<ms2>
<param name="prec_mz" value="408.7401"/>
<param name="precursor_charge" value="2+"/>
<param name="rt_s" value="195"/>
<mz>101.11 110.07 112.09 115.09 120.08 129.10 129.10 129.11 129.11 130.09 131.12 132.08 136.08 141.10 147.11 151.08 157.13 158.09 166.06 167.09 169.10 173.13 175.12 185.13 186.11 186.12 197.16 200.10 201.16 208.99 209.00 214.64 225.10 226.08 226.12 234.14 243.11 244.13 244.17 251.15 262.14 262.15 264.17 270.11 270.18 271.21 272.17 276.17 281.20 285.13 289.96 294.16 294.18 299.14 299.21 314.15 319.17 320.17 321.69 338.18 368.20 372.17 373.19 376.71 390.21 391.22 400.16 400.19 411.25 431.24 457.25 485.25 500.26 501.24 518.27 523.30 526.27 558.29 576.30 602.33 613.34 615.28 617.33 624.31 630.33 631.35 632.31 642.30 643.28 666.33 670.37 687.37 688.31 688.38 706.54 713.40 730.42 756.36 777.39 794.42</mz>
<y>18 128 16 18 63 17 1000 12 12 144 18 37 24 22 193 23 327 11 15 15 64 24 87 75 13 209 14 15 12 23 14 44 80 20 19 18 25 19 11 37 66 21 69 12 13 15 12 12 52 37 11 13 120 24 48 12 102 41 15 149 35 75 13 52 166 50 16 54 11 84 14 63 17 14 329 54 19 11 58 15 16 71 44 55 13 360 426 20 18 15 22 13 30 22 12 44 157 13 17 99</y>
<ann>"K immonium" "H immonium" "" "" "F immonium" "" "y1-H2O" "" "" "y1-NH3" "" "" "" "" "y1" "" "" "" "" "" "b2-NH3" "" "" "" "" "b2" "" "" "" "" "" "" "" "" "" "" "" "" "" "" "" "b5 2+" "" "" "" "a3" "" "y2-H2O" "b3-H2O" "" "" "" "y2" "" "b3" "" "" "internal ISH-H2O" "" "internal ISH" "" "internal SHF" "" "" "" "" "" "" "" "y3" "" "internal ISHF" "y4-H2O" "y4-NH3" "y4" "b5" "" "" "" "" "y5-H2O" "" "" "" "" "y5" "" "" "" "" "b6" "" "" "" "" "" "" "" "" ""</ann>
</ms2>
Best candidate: GKISHFK
Confidence: 70%
Not ruled out: none close
Measured neutral mass: 815.466 Da

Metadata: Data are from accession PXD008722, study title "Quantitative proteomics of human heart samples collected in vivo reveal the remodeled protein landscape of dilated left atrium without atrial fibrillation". Sample origin: Homo sapiens. Sample conditions: material: right atrium biopsy; clinical group: mitral valve regurgitation; fraction: 4. Cleavage enzyme: trypsin. Instrument and fragmentation method: Q Exactive, HCD.